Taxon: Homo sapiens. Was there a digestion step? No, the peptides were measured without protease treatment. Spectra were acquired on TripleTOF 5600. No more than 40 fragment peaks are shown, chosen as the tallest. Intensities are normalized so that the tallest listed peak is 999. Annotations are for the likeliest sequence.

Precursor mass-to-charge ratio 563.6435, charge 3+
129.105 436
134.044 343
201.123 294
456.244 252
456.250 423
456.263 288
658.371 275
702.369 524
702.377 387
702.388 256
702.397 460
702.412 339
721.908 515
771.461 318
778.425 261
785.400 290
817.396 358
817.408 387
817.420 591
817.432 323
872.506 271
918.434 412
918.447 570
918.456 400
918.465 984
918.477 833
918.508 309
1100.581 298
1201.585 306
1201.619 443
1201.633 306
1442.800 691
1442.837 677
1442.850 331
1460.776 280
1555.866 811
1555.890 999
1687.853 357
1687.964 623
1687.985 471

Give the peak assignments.
1555.87 = b14 | 1442.80 = b13 | 721.91 = b13 2+ | 456.25 = DIRA internal | 918.46 = y8 | 702.38 = y6 | 817.41 = y7 | 134.04 = y1 | 771.46 = b7 | 1100.58 = b10 | 658.37 = b6 | 872.51 = b8 | 778.43 = b14 2+

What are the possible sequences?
{"IKTVESITDIRADID": "almost certain"}

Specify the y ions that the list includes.
y1, y6, y7 and y8.

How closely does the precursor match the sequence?
Theory gives m/z 563.6404; the error is then +5.6 ppm.